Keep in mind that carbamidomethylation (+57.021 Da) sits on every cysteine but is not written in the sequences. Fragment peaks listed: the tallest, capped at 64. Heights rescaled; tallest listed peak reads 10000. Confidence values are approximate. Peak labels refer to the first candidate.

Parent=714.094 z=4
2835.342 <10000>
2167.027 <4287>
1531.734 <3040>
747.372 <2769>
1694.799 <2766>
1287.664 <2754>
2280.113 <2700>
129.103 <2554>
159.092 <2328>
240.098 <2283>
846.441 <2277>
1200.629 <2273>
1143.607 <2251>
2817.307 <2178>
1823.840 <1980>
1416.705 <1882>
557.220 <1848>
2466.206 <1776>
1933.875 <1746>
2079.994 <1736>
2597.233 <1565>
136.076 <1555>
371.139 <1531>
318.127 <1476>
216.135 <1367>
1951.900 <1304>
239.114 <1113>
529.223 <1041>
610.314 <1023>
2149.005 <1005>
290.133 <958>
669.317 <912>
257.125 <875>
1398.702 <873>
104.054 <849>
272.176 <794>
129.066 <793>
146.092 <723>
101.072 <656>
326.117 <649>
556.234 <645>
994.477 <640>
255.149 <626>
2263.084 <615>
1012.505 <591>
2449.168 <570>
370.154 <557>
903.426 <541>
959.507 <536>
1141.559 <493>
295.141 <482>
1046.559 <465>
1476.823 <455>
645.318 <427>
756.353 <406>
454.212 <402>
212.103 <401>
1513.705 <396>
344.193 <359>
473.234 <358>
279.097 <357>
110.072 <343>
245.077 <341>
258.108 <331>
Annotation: {"326.117": "y2", "454.212": "y3", "610.314": "y4", "747.372": "y5", "846.441": "y6", "1046.559": "y8", "1143.607": "y9", "1200.629": "y10", "1287.664": "y11", "1416.705": "y12", "1531.734": "y13", "1694.799": "y14", "1823.840": "y15", "1951.900": "y16", "2079.994": "y17", "2167.027": "y18", "2280.113": "y19", "2466.206": "y20", "2597.233": "y21", "257.125": "b2", "1398.702": "y12-H2O", "903.426": "y15-H2O 2+", "1933.875": "y16-H2O", "2149.005": "y18-H2O", "2263.084": "y19-NH3", "2449.168": "y20-NH3", "239.114": "b2-H2O", "240.098": "b2-NH3", "370.154": "b3-H2O", "371.139": "b3-NH3", "556.234": "b4-H2O", "557.220": "b4-NH3", "669.317": "b5-H2O", "756.353": "b6-H2O", "1012.505": "b8-H2O", "101.072": "a1", "216.135": "SK internal", "245.077": "DE internal", "258.108": "QE internal", "279.097": "YD internal", "290.133": "MW-CO internal", "318.127": "MW internal", "344.193": "SKQ internal", "473.234": "SKQE internal", "104.054": "immonium M", "110.072": "immonium H", "136.076": "immonium Y", "159.092": "immonium W"}
Best hit: QQMWISKQEYDESGPSIVHRKCF (0.99)
PTMs: only the fixed ones
Formula: C125H189N35O38S2
Calculated mass: 2852.3374 Da
Explained intensity: 74%
Backbone bonds with an ion: 19 of 22
Neutral mass: 2852.347 Da
Residues whose order the peaks leave open: S16-I17, C22-F23

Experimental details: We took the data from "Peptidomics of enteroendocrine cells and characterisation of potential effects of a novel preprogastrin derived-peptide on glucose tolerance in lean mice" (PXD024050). The biological source of the sample is Mus musculus. Data were acquired on peptides that had not been treated with a protease. Recorded on Q Exactive.